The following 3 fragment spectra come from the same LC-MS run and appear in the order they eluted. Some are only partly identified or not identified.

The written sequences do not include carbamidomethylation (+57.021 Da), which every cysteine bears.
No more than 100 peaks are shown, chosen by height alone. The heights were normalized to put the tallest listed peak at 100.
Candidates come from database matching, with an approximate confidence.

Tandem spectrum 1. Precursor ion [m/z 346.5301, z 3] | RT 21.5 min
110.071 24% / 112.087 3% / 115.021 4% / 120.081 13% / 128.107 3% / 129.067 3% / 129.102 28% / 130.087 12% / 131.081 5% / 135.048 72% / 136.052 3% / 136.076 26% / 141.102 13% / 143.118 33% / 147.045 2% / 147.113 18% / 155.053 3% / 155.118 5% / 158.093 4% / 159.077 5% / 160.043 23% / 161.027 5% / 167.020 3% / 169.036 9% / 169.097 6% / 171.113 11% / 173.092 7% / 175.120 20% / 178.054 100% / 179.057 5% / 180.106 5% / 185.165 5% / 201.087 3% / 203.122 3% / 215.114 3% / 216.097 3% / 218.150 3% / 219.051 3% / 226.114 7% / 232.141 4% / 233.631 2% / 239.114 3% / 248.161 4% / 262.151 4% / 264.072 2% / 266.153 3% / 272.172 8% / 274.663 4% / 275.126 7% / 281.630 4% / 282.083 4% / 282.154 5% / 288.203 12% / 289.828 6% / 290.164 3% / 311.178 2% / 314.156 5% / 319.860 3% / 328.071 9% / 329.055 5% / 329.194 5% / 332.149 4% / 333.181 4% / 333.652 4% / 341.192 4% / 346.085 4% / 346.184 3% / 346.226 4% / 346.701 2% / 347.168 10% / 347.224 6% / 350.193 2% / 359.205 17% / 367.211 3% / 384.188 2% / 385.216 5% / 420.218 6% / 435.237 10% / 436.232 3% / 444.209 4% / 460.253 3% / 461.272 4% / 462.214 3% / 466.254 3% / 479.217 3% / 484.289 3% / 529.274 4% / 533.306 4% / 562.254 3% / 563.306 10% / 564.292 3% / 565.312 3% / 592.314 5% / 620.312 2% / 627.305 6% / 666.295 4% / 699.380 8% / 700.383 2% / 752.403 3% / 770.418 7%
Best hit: AVPASQVHTK
Reliability: 0.95
Other possibilities: none close
Modified residues: none
Elemental formula: C45H76N14O14
Explained peaks:
110.07 → immonium H
129.10 → y1-H2O
130.09 → y1-NH3
143.12 → a2
147.11 → y1
171.11 → b2
248.16 → y2
289.83 → y8^3
290.16 → y8^3+i
341.19 → y6-H2O^2
350.19 → y6^2
367.21 → y3-H2O
385.22 → y3
484.29 → y4
699.38 → y6
700.38 → y6+i
752.40 → y7-H2O
770.42 → y7

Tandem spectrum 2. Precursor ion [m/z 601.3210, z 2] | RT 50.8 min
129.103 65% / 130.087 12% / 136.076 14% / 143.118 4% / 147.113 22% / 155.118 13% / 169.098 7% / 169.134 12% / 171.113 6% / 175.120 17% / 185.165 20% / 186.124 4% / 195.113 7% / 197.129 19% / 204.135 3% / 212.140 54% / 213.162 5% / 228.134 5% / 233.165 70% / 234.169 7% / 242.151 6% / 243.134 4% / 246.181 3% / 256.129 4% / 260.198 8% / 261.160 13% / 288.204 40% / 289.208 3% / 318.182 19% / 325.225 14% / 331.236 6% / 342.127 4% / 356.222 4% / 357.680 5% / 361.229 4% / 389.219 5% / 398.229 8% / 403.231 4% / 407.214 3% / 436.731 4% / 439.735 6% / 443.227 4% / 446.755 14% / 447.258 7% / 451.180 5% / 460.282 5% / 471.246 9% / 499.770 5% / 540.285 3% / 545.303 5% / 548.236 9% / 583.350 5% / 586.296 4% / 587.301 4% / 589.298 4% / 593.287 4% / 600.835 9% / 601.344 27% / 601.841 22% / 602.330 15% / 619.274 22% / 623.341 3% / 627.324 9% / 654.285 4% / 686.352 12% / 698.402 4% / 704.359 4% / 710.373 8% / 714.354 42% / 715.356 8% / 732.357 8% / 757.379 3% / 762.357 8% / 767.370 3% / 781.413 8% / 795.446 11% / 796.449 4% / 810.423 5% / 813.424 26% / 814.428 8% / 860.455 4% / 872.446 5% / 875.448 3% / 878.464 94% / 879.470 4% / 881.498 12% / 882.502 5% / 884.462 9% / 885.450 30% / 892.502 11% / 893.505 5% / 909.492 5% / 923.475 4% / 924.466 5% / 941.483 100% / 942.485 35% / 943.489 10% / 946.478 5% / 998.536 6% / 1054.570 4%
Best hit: FIGAVSSHDLR
Reliability: 0.75
Other possibilities: something else - 0.25
Explained peaks:
175.12 → y1
228.13 → internal-GAV
233.17 → a2
234.17 → a2+i
242.15 → internal-IGA
261.16 → b2
288.20 → y2
289.21 → y2+i
318.18 → b3
357.68 → y6^2
389.22 → b4
403.23 → y3
407.21 → y7^2
471.25 → y9^2
540.29 → y4
627.32 → y5
714.35 → y6
715.36 → y6+i
813.42 → y7
814.43 → y7+i
884.46 → y8
923.48 → y9-H2O
941.48 → y9
942.49 → y9+i
943.49 → y9+2i
1054.57 → y10

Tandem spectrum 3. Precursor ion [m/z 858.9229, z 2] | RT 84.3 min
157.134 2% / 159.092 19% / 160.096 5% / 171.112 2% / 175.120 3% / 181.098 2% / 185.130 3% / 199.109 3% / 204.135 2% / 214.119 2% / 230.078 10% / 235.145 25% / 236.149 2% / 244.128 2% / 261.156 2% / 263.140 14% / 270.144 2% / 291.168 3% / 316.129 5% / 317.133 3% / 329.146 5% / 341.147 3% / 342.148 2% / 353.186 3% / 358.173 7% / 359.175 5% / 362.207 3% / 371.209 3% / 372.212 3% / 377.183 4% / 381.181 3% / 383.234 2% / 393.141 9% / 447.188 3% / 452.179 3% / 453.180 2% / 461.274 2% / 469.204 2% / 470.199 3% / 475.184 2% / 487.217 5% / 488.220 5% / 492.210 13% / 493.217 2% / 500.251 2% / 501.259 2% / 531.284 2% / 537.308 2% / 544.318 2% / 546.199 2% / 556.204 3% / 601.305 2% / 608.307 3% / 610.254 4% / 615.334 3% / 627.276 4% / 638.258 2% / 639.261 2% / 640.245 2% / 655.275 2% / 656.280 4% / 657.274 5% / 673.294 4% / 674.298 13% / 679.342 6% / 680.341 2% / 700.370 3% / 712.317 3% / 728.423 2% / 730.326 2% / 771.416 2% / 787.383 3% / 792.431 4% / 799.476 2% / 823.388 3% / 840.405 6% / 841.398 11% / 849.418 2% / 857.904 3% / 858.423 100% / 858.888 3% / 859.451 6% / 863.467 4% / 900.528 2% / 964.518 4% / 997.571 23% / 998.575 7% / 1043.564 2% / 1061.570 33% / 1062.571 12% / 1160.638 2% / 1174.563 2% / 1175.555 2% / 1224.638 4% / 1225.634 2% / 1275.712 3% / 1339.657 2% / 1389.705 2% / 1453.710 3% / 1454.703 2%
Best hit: YVNDYPTALAM(+15.99)VASGK via the M+1 peak
Reliability: 0.99
Other possibilities: none close
Modified residues: oxidation on M11
Elemental formula: C76H118N18O25S
Explained peaks:
204.14 → y2
235.15 → a2
236.15 → a2+i
263.14 → b2
270.14 → internal-PTA
291.17 → y3
329.15 → internal-VND
362.21 → y4
377.18 → b3
393.14 → internal-NDY
461.27 → y5
475.18 → b4-NH3
492.21 → b4
493.22 → b4+i
531.28 → y11^2
601.31 → internal-PTALAM(+15.99)
608.31 → y6
627.28 → a5
655.28 → b5
656.28 → b5+i
679.34 → y7
680.34 → y7+i
792.43 → y8
849.42 → prec-H2O^2
858.42 → prec^2
863.47 → y9
964.52 → y10
997.57 → y11-CH4SO
998.58 → y11-CH4SO+i
1043.56 → y11-H2O
1061.57 → y11
1062.57 → y11+i
1160.64 → y12-CH4SO
1224.64 → y12
1225.63 → y12+i
1339.66 → y13
1389.71 → y14-CH4SO
1453.71 → y14
1454.70 → y14+i

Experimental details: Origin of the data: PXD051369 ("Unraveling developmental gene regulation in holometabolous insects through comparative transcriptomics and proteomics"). Sample origin: Bombyx mori. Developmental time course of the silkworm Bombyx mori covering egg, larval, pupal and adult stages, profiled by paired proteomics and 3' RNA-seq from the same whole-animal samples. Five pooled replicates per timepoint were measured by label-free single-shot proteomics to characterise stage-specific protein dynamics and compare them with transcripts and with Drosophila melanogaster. Recorded for this sample: material: whole animal; time: pupa, day 3 post-pupation; stage: pupa. Enzyme used for proteolysis: trypsin. MS2 spectra: HCD, acquired on Orbitrap Exploris 480.